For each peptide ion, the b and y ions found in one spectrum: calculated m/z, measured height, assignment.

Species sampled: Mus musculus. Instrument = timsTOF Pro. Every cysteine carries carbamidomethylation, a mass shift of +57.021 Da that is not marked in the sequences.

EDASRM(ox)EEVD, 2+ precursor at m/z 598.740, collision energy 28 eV
491.198: 691 y4
559.247: 589 b5
638.234: 626 y5
706.282: 196 b6
794.335: 411 y6
835.325: 664 b7
881.367: 748 y7
952.404: 589 y8
964.368: 1000 b8
1063.436: 402 b9

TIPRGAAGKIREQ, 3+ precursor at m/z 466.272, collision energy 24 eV
337.203: 47 y5^2
432.220: 87 y3
468.293: 133 b4
483.298: 62 b10^2
543.312: 64 y10^2
545.304: 197 y4
591.839: 1000 y11^2
596.352: 30 b6
625.870: 57 b12^2
648.381: 72 y12^2
667.389: 52 b7
673.399: 104 y5
724.410: 84 b8
730.421: 85 y6
801.458: 35 y7
852.505: 21 b9
872.495: 35 y8
929.516: 135 y9

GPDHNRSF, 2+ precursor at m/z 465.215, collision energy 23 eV
407.167: 1000 b4
409.219: 670 y3
521.210: 297 b5
523.262: 725 y4
660.321: 604 y5
677.311: 626 b6
764.343: 527 b7
775.348: 846 y6

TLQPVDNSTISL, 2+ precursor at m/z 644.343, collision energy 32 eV
332.218: 331 y3
343.198: 831 b3
433.266: 613 y4
440.250: 282 b4
520.298: 677 y5
539.319: 1000 b5
634.341: 427 y6
654.346: 427 b6
768.389: 323 b7
848.436: 403 y8
855.421: 548 b8
945.489: 532 y9
956.468: 444 b9
1069.552: 468 b10
1073.547: 266 y10

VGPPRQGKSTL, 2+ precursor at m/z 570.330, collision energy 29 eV
320.182: 1000 y3
505.298: 551 y5
507.304: 154 b5
635.362: 641 b6
692.384: 526 b7
789.458: 295 y7
820.479: 603 b8
886.510: 461 y8
907.511: 500 b9
983.563: 769 y9
1008.559: 308 b10
1040.585: 256 y10

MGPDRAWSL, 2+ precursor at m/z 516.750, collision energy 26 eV
401.149: 262 b4
557.250: 329 b5
628.287: 262 b6
632.352: 517 y5
747.378: 570 y6
814.366: 436 b7
844.431: 376 y7
901.398: 262 b8
901.453: 1000 y8

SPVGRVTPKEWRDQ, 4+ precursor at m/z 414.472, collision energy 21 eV
302.646: 653 y4^2
418.204: 444 y3
479.741: 814 y7^2
497.283: 468 b5
579.799: 774 y9^2
604.284: 1000 y4
686.360: 557 y11^2
697.399: 492 b7
733.326: 855 y5
735.894: 589 y12^2
861.421: 524 y6
958.474: 387 y7

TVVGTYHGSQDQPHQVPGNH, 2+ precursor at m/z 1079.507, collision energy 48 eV
424.194: 1000 y4
523.262: 652 y5
758.383: 685 b7
815.405: 402 b8
885.433: 554 y8

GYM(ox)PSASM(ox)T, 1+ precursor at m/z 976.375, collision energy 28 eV
368.127: 98 b3
609.255: 1000 y6
623.249: 946 b6
710.281: 957 b7
756.290: 815 y7
857.317: 239 b8

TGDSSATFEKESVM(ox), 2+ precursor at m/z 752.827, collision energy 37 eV
352.154: 233 y3
361.135: 429 b4
448.167: 504 b5
481.196: 284 y4
519.205: 531 b6
609.291: 938 y5
620.252: 440 b7
738.334: 786 y6
767.321: 281 b8
885.402: 1000 y7
896.363: 375 b9
986.450: 767 y8
1024.458: 96 b10
1057.487: 748 y9

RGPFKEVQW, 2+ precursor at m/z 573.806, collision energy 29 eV
333.156: 647 y2
432.224: 664 y3
458.251: 765 b4
561.267: 504 y4
586.346: 824 b5
689.362: 168 y5
715.389: 731 b6
814.457: 1000 b7
942.516: 798 b8

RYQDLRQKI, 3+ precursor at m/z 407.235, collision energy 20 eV
320.172: 670 b2
329.224: 942 y5^2
416.725: 445 b6^2
448.230: 220 b3
450.767: 312 y7^2
480.754: 358 b7^2
544.357: 439 y4
544.802: 965 b8^2
563.257: 1000 b4
657.441: 52 y5
772.468: 52 y6
832.442: 52 b6
1063.589: 52 y8

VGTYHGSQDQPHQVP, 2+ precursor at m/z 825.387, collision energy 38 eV
343.198: 624 y3
480.257: 612 y4
558.267: 882 b5
577.309: 682 y5
615.289: 612 b6
702.321: 447 b7
705.368: 682 y6
820.395: 1000 y7
945.406: 235 b9
1035.485: 600 y9
1073.465: 553 b10
1092.507: 518 y10

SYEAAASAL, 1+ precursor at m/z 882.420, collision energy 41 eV
361.208: 438 y4
380.145: 379 b3
432.245: 130 y5
451.182: 639 b4
503.282: 396 y6
522.219: 1000 b5
593.257: 633 b6
632.325: 284 y7
680.289: 361 b7
751.326: 266 b8